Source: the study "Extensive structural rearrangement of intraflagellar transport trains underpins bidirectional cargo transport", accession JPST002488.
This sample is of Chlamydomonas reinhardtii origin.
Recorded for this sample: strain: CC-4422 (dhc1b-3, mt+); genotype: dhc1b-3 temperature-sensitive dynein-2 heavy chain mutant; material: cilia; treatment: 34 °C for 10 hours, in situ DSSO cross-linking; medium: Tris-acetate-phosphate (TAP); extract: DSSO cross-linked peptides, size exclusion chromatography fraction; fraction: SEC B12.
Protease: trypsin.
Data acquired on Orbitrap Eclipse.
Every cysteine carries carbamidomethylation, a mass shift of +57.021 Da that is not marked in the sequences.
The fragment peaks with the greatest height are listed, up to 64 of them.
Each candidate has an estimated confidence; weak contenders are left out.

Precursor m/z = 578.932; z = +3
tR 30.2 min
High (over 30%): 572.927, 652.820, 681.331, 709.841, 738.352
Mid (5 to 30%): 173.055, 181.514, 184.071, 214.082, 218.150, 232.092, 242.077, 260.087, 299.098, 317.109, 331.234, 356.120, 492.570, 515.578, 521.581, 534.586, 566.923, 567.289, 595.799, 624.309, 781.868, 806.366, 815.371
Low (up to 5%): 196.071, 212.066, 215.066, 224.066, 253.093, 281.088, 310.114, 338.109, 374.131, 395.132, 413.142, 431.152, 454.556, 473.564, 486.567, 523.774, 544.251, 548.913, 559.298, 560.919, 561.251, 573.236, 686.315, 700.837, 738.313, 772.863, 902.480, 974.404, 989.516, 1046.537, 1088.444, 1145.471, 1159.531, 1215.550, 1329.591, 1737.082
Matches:
- DGSGGGGGGSGSGGRWDLAK: very high, 99%
Mods: none; Molecular formula: C69H107N25O28; Monoisotopic mass: 1733.7717 Da; Matched intensity: 76%; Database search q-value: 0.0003; Protein match: Uncharacterized protein (CHLRE_16g658900v5, A0A2K3CTE7); Neutral mass: 1733.774 Da
Fragment matches: {"y2": 218.150, "y3": 331.234, "y8": 902.480, "y9": 989.516, "y10": 1046.537, "y10(2+)": 523.774, "y11(2+)": 567.289, "y12(2+)": 595.799, "y13(2+)": 624.309, "y14(2+)": 652.820, "y15(2+)": 681.331, "y16(2+)": 709.841, "y17(2+)": 738.352, "y17(3+)": 492.570, "y18(2+)": 781.868, "y18(3+)": 521.581, "b2": 173.055, "b3": 260.087, "b4": 317.109, "b5": 374.131, "b6": 431.152, "y16-H2O(2+)": 700.837, "y18-H2O(2+)": 772.863, "b3-H2O": 242.077, "b4-H2O": 299.098, "b5-H2O": 356.120, "b6-H2O": 413.142, "a3": 232.092, "prec-H2O(3+)": 572.927}